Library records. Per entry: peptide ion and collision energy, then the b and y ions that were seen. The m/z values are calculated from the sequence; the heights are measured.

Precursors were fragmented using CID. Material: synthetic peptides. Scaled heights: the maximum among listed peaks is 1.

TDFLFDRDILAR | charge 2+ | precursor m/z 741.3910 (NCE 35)
1307.663 0.04 b11
1236.626 0.02 b10
1123.542 0.01 b9
1010.458 0.16 b8
633.354 1.00 y10++
624.303 0.03 b5
587.351 0.05 y5
472.324 0.20 y4
372.230 0.12 y6++
364.150 0.03 b3

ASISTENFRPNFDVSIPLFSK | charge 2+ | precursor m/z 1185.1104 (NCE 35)
1989.008 0.07 b18
1780.938 0.47 y15
1778.871 1.00 b16
1666.895 0.11 y14
1665.787 0.10 b15
1578.755 0.15 b14
1519.827 0.05 y13
1479.686 0.52 b13
1364.659 0.16 b12
1363.726 0.14 y12
1217.591 0.04 b11
1152.630 0.02 y10
1149.592 0.01 y20++
1112.058 0.02 b20++
1106.076 0.03 y19++
1103.548 0.02 b10
1049.534 0.09 y18++
1006.495 0.28 b9
1005.562 0.03 y9
995.007 0.01 b18++
955.494 0.02 y16++
938.465 0.01 b17++
890.535 0.34 y8
850.394 0.02 b8
833.951 0.03 y14++
791.466 0.10 y7
704.434 0.05 y6
591.350 0.90 y5
494.297 0.02 y4
381.213 0.09 y3

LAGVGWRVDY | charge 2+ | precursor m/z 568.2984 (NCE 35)
1022.505 0.04 y9
954.516 0.09 b9
951.468 0.37 y8
894.447 0.05 y7
839.489 0.15 b8
795.378 1.00 y6
740.420 0.08 b7
738.357 0.20 y5
584.319 0.06 b6
552.278 0.15 y4
511.756 0.06 y9++
477.761 0.35 b9++
476.238 0.15 y8++
398.240 0.08 b5
396.177 0.03 y3
370.714 0.10 b7++
369.682 0.03 y5++
341.218 0.21 b4
297.108 0.08 y2
242.150 0.14 b3
185.128 0.11 b2
182.081 0.04 y1

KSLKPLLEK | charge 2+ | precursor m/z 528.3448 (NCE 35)
927.587 0.87 y8
909.577 0.54 b8
840.555 0.26 y7
780.534 0.17 b7
727.471 0.16 y6
667.450 0.04 b6
599.376 0.46 y5
502.324 0.10 y4
464.297 1.00 y8++
457.313 0.18 b4
455.292 0.23 b8++
420.781 0.02 y7++
390.771 0.01 b7++
389.239 0.05 y3
364.239 0.02 y6++
334.229 0.01 b6++
329.218 0.06 b3
276.155 0.06 y2
216.134 0.03 b2

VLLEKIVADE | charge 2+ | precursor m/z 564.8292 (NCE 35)
1029.583 0.04 y9
981.598 0.14 b9
916.499 1.00 y8
866.571 0.29 b8
803.415 0.29 y7
795.534 0.52 b7
696.465 0.15 b6
674.372 0.13 y6
583.381 0.04 b5
546.277 0.34 y5
515.295 0.05 y9++
491.303 0.09 b9++
458.753 0.63 y8++
455.286 0.06 b4
433.789 0.06 b8++
433.193 0.17 y4
398.271 0.07 b7++
334.124 0.19 y3
326.244 0.06 b3
263.087 0.19 y2
213.160 0.19 b2

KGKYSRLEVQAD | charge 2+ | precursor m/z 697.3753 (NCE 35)
1265.648 0.10 y11
1208.627 0.02 y10
1189.669 0.01 b10
1080.532 0.12 y9
1061.610 0.21 b9
962.542 0.18 b8
917.469 0.10 y8
833.499 0.04 b7
830.437 0.03 y7
720.415 0.05 b6
674.336 0.05 y6
633.328 0.31 y11++
630.857 1.00 b11++
604.817 0.10 y10++
595.338 0.80 b10++
564.314 0.02 b5
561.251 0.01 y5
540.770 0.04 y9++
531.309 0.07 b9++
481.775 0.03 b8++
477.282 0.01 b4
459.238 0.03 y8++
432.209 0.02 y4
417.253 0.01 b7++
333.140 0.04 y3
314.219 0.03 b3

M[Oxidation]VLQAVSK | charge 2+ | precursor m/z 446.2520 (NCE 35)
745.391 0.18 b7
744.461 0.19 y7
658.359 0.11 b6
645.393 1.00 y6
559.291 0.04 b5
532.309 0.34 y5
488.254 0.18 b4
404.250 0.46 y4
372.734 0.03 y7++
360.195 0.23 b3
333.213 0.09 y3
323.200 0.04 y6++
247.111 0.28 b2
234.145 0.15 y2
202.629 0.03 y4++
147.113 0.16 y1

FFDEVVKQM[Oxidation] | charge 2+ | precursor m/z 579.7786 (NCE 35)
1011.482 0.02 y8
993.504 0.11 b8
865.445 0.24 b7
864.413 0.62 y7
749.386 0.17 y6
737.350 0.36 b6
638.282 0.39 b5
620.344 0.42 y5
539.214 0.20 b4
521.275 1.00 y4
506.244 0.03 y8++
497.256 0.02 b8++
422.207 0.71 y3
410.171 0.19 b3
295.144 0.20 b2
294.112 0.10 y2
166.053 0.01 y1

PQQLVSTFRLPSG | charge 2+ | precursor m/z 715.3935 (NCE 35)
1204.668 0.32 y11
1170.663 0.43 b10
1076.610 0.22 y10
1057.579 0.17 b9
963.526 0.50 y9
901.478 0.03 b8
864.457 1.00 y8
777.425 0.22 y7
754.409 0.02 b7
677.878 0.22 b12++
676.378 0.20 y6
666.867 0.03 y12++
653.362 0.08 b6
634.362 0.10 b11++
602.838 0.03 y11++
585.835 0.13 b10++
566.330 0.27 b5
538.809 0.08 y10++
529.309 0.27 y5
482.267 0.02 y9++
467.261 0.23 b4
389.216 0.01 y7++
373.208 0.07 y4
354.177 0.23 b3
260.124 0.13 y3
226.119 0.12 b2

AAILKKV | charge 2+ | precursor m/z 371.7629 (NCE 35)
671.481 0.03 y6
625.440 0.13 b6
600.444 0.46 y5
497.345 0.03 b5
487.360 0.53 y4
374.276 0.05 y3
336.244 0.40 y6++
313.223 0.09 b6++
300.726 1.00 y5++
256.166 0.23 b3
246.181 0.17 y2
143.081 0.13 b2
118.086 0.05 y1